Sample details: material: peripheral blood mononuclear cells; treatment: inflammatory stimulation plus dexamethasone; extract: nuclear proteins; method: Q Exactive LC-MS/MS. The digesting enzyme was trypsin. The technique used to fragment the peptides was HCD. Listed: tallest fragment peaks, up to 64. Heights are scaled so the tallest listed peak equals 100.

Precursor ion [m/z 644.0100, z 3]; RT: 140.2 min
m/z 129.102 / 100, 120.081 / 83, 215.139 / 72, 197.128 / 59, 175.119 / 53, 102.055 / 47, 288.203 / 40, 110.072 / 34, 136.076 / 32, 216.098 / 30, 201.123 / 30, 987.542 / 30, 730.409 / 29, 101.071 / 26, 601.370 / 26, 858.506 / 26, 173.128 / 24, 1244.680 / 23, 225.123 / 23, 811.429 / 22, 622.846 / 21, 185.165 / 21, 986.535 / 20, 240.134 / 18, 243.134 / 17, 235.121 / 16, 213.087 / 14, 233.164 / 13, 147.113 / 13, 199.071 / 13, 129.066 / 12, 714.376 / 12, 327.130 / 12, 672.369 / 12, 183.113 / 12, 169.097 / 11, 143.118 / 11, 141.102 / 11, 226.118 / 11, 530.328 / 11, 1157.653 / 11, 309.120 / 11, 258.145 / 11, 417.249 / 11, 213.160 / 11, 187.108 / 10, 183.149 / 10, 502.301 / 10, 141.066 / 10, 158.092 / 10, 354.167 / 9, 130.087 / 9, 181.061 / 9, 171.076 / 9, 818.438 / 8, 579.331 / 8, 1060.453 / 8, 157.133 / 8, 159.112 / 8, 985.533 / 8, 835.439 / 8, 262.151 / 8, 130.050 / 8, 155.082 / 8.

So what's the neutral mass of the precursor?
1929.008 Da, calculated as (m/z − 1.00728) × 3.

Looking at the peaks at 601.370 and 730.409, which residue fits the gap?
The gap comes to 129.039. The residue that fits is glutamate (E), residue mass 129.043.

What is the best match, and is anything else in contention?
  ELESQVSGLEKEAIELR - 0.99

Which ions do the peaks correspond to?
101.071 (immonium Q); 102.055 (a1); 158.092 (y1-NH3); 175.119 (y1); 215.139 (a2); 225.123 (b2-H2O); 240.134 (int SGL-H2O); 243.134 (b2); 258.145 (int SGL); 288.203 (y2); 354.167 (b3-H2O); 417.249 (y3); 530.328 (y4); 579.331 (y10 2+); 601.370 (y5); 622.846 (y11 2+); 672.369 (y12 2+); 730.409 (y6); 835.439 (y15-H2O 2+); 858.506 (y7); 987.542 (y8); 1157.653 (y10); 1244.680 (y11)

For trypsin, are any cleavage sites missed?
Missed cleavage count: 1; located after K11.

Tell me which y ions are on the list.
y1, y2, y3, y4, y5, y6, y7, y8, y10, y11 and y12.

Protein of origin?
Ribosome-binding protein 1 (RRBP1, Q9P2E9), residues 991 to 1007.

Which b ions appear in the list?
b2.